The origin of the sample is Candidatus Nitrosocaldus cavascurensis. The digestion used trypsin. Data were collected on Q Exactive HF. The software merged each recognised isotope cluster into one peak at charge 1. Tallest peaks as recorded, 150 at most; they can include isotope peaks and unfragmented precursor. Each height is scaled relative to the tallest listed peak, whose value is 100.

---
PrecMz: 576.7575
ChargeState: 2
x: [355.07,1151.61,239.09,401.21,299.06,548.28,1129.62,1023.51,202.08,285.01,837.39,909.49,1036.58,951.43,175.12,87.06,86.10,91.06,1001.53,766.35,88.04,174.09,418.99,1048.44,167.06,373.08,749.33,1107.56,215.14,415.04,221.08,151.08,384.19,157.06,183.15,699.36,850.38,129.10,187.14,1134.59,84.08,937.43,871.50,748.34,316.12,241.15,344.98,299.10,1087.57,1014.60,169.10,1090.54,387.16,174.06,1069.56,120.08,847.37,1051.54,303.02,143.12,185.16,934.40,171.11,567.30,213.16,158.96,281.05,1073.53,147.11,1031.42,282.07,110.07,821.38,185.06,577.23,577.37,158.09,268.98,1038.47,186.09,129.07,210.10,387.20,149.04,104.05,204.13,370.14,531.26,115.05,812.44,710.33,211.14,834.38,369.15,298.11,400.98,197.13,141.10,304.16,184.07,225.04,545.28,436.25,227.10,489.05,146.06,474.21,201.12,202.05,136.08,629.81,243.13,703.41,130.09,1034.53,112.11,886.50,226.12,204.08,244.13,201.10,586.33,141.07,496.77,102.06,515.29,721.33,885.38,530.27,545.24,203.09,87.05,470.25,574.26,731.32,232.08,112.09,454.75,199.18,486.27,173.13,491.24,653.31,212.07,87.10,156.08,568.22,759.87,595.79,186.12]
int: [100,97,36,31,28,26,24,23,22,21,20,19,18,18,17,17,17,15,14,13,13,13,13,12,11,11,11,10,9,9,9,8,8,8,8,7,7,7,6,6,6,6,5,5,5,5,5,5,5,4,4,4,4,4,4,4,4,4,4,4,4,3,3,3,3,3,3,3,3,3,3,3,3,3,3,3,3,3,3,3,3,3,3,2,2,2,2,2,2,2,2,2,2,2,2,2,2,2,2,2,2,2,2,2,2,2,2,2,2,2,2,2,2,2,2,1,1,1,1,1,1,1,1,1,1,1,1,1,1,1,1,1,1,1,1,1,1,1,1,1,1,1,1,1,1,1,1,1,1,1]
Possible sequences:
1. NSNAW[Dioxidation]FPER (good, 90%)
Modified residues: dioxidation on W5
Formula: C50H69N15O17
Calculated mass: 1151.4996 Da
Backbone bonds with an ion: 8 of 8
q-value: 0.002
Protein: Uncharacterized protein (NCAV_0096, A0A2K5ANS5)
Residues: 128-136
Species: Candidatus Nitrosocaldus
Observed mass: 1151.500 Da
Ions assigned:
175.12: y1 +R
304.16: y2 +E
401.21: y3 +P
548.28: y4 +F
766.35: y5 +W[Dioxidation]
837.39: y6 +A
951.43: y7 +N
1038.47: y8 +S
202.08: b2 +NS
316.12: b3 +N
387.16: b4 +A
158.09: y1-NH3
384.19: y3-NH3
530.27: y4-H2O
531.26: y4-NH3
748.34: y5-H2O
749.33: y5-NH3
934.40: y7-NH3
184.07: b2-H2O
185.06: b2-NH3
298.11: b3-H2O
299.10: b3-NH3
369.15: b4-H2O
370.14: b4-NH3
87.06: a1
174.09: a2
102.06: immonium E
112.09: immonium R-NH3
120.08: immonium F
203.09: b2 isotope